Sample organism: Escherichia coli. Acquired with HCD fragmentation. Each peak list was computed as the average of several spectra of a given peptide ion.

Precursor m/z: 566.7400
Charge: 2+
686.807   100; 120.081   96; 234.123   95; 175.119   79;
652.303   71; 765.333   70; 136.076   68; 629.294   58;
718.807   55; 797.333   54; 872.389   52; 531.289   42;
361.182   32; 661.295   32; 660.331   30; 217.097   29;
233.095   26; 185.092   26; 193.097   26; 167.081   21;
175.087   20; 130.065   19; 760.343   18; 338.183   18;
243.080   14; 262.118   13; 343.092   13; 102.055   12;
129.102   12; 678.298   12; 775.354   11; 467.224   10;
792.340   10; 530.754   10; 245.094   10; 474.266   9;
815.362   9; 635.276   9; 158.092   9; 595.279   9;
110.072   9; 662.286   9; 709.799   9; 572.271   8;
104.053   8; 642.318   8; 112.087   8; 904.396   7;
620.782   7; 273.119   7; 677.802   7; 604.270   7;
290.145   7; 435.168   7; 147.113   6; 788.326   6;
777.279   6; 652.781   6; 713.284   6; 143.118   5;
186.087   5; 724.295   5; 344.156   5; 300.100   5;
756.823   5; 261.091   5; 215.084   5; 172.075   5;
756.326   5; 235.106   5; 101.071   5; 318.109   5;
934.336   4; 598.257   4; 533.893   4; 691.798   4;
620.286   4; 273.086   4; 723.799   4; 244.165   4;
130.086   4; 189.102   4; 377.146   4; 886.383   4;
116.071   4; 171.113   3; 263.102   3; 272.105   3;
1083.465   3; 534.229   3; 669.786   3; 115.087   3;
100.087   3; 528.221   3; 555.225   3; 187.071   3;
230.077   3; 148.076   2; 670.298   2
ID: EMGYGQEYR (99%)
Chemical formula: C48H69N13O17S
Theoretical neutral mass: 1131.4655 Da
Fragment ions: 175.119 y1 | 338.183 y2 | 467.224 y3 | 595.279 y4 | 652.303 y5 | 815.362 y6 | 872.389 y7 | 261.091 b2 | 318.109 b3 | 158.092 y1-NH3 | 635.276 y5-NH3 | 243.080 b2-H2O | 300.100 b3-H2O | 777.279 b7-H2O | 102.055 a1 | 233.095 a2 | 101.071 imm Q | 104.053 imm M | 112.087 imm R-NH3 | 136.076 imm Y